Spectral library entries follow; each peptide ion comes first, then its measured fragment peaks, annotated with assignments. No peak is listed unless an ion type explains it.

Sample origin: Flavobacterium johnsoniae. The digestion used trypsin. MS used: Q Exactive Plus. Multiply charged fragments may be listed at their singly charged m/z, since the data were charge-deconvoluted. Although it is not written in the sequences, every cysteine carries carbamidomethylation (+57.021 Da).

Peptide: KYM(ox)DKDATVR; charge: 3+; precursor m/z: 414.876
88.040	5	immonium D
136.076	84	immonium Y
175.119	39	y1
274.187	18	y2
345.201	7	y6(2+)
375.236	57	y3
399.180	9	b6(2+)
402.711	9	y7(2+)
408.875	10	prec-18(3+)
446.271	97	y4
490.226	9	b4-64
554.227	9	b4
561.298	99	y5
780.328	17	b6-17
804.418	24	y7
887.461	34	y8-64
951.453	24	y8
1050.519	100	y9-64
1114.519	71	y9
ID confidence: confident